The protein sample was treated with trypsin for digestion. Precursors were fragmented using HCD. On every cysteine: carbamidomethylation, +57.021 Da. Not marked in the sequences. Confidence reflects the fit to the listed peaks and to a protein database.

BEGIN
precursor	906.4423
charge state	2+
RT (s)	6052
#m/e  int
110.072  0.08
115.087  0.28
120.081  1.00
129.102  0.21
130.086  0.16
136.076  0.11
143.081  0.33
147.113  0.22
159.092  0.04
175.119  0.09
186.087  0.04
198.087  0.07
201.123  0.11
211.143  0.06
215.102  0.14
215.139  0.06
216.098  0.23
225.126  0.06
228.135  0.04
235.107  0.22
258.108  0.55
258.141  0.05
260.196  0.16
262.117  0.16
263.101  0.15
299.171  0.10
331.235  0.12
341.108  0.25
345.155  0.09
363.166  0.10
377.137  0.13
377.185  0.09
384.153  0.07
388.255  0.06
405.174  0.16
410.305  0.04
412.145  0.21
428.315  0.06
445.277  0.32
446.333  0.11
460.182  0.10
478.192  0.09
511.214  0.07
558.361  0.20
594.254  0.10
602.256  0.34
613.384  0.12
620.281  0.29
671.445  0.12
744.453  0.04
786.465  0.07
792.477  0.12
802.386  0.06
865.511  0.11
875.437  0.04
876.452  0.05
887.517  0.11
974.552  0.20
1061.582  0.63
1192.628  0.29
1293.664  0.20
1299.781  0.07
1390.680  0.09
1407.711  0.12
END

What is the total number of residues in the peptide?
It contains 16 residues.

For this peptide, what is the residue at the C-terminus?
K (lysine).

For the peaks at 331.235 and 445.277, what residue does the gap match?
The step is 114.042; asparagine (N) has residue mass 114.043 and matches it.

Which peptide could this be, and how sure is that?
[+43.0058]-VDFNTMSSTDLLNALK (99%)

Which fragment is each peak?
{"115.087": "a1", "120.081": "immonium F", "129.102": "y1-H2O", "130.086": "y1-NH3", "143.081": "b1", "147.113": "y1", "186.087": "NA internal", "198.087": "NT-H2O internal", "216.098": "NT internal", "228.135": "LN internal", "235.107": "DF-CO internal", "258.108": "b2", "260.196": "y2", "262.117": "FN internal", "263.101": "DF internal", "299.171": "LNA internal", "331.235": "y3", "345.155": "FNT-H2O internal", "363.166": "FNT internal", "377.185": "a3", "405.174": "b3", "445.277": "y4", "478.192": "DFNT internal", "558.361": "y5", "602.256": "b5-H2O", "671.445": "y6", "786.465": "y7", "887.517": "y8", "974.552": "y9", "1061.582": "y10", "1192.628": "y11", "1293.664": "y12", "1390.680": "y13-NH3", "1407.711": "y13"}

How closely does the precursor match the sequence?
Calc. m/z 906.4458, error -3.9 ppm.